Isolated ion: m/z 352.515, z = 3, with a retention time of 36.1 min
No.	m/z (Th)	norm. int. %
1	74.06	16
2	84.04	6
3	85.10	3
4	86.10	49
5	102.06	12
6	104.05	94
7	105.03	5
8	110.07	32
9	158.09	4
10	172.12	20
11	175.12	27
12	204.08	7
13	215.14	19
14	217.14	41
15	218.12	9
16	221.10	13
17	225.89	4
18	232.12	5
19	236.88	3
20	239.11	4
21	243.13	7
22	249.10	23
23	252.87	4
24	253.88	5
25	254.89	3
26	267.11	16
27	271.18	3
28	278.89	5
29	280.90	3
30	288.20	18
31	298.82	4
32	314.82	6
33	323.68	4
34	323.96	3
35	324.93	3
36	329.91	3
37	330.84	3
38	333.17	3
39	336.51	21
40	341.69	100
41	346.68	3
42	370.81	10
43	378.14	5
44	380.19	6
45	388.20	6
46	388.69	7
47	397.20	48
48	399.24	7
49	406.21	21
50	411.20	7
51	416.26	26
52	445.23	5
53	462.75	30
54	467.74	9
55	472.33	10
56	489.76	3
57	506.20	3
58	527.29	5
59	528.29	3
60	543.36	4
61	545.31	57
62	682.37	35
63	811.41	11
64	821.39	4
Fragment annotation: 175.12 [y1] | 288.20 [y2] | 416.26 [y3] | 545.31 [y4] | 682.37 [y5] | 341.69 [y5++] | 811.41 [y6] | 406.21 [y6++] | 462.75 [y7++] | 158.09 [y1-NH3] | 271.18 [y2-NH3] | 399.24 [y3-NH3] | 527.29 [y4-H2O] | 333.17 [y5-NH3++] | 397.20 [y6-H2O++] | 217.14 [a2] | 215.14 [internal-IE-CO] | 239.11 [internal-EH-CO] | 243.13 [internal-IE] | 249.10 [internal-EH-H2O] | 267.11 [internal-EH] | 380.19 [internal-IEH] | 84.04 [imm. E-H2O] | 86.10 [imm. L/I] | 102.06 [imm. E] | 104.05 [imm. M] | 110.07 [imm. H]
Match: MIEHEQLR
ID confidence: 99%
Formula: C44H74N14O14S
Calculated mass: 1054.5230 Da
Explained intensity: 75%
Cleavages seen: 7 of 7
Precursor neutral mass: 1054.523 Da
Order taken from the database: none

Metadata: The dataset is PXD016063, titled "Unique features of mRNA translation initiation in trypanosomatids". Species in the dataset: Leishmania tarentolae and Trypanosoma cruzi strain CL Brener. Protease: trypsin. MS instrument: Q Exactive.